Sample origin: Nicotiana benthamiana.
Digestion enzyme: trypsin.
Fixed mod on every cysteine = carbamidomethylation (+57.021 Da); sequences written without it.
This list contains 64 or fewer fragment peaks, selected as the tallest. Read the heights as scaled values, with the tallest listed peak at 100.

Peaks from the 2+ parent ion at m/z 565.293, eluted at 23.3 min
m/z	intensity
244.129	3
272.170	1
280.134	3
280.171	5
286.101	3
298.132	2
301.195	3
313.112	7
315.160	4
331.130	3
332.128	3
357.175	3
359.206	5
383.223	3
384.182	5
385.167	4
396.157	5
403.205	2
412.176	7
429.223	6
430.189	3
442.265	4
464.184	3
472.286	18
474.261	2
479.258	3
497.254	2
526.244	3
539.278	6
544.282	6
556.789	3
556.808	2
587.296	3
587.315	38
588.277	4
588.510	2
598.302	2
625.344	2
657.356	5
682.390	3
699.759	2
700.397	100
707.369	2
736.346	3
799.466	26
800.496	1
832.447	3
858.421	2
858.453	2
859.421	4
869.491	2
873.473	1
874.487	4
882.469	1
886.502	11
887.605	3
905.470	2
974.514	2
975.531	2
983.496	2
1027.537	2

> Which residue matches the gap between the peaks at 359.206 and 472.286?
The difference is 113.080, which corresponds to leucine or isoleucine (L/I), residue mass 113.084.

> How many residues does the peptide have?
11 residues.

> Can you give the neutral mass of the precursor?
Taking the proton mass 1.00728 off the m/z and then multiplying by 2 gives 1128.571 Da.

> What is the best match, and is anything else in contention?
1. GGESVLDLSPR [99%]

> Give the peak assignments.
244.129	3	unknown
272.170	1	y2+
280.134	3	unknown
280.171	5	unknown
286.101	3	unknown
298.132	2	unknown
301.195	3	unknown
313.112	7	b4-H2O+
315.160	4	unknown
331.130	3	b4+
332.128	3	unknown
357.175	3	unknown
359.206	5	y3+
383.223	3	unknown
384.182	5	unknown
385.167	4	unknown
396.157	5	unknown
403.205	2	unknown
412.176	7	b5-H2O+
429.223	6	unknown
430.189	3	b5+
442.265	4	unknown
464.184	3	unknown
472.286	18	y4+
474.261	2	unknown
479.258	3	unknown
497.254	2	unknown
526.244	3	unknown
539.278	6	unknown
544.282	6	unknown
556.789	3	p-NH3++
556.808	2	unknown
587.296	3	unknown
587.315	38	y5+
588.277	4	unknown
588.510	2	unknown
598.302	2	unknown
625.344	2	unknown
657.356	5	unknown
682.390	3	y6-H2O+
699.759	2	unknown
700.397	100	y6+
707.369	2	unknown
736.346	3	unknown
799.466	26	y7+
800.496	1	unknown
832.447	3	unknown
858.421	2	b9+
858.453	2	unknown
859.421	4	unknown
869.491	2	unknown
873.473	1	unknown
874.487	4	unknown
882.469	1	unknown
886.502	11	y8+
887.605	3	unknown
905.470	2	unknown
974.514	2	unknown
975.531	2	unknown
983.496	2	unknown
1027.537	2	unknown

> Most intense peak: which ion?
What appears at m/z 700.397 is y6+, namely the last 6 residues (LDLSPR), charge 1+.

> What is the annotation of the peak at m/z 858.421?
The ion at m/z 858.421 is b9+, corresponding to the first 9 residues (GGESVLDLS), charge 1+.